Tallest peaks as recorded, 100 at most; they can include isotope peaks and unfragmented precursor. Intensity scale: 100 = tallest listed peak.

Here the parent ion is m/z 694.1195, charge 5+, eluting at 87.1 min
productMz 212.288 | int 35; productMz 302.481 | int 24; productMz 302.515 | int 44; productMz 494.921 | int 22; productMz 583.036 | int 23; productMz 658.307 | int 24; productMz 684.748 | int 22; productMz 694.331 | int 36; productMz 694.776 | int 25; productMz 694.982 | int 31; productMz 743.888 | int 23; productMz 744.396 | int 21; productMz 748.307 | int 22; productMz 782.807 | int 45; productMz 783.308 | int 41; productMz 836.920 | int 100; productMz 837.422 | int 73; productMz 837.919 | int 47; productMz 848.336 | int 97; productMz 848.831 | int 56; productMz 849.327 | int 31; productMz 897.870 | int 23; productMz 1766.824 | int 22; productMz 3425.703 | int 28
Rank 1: KEDEGVYQC(+119.00)HAANMVGEAESHSTVTVLDLSK
ID confidence: 35%
Lower-ranked matches: none found
Annotation:
658.307  b6
743.888  y14++
782.807  b13++
783.308  b13++ isotope
836.920  y16++
837.422  y16++ isotope
837.919  y16++ 2nd isotope
848.336  b14++
848.831  b14++ isotope
849.327  b14++ 2nd isotope
897.870  b15++

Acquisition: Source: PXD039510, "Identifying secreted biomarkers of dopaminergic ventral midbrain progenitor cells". Sample organism: Homo sapiens. The sample: method: label-free LC-MS/MS, Q Exactive HF-X. The protease used was trypsin. Fragmentation technique: HCD.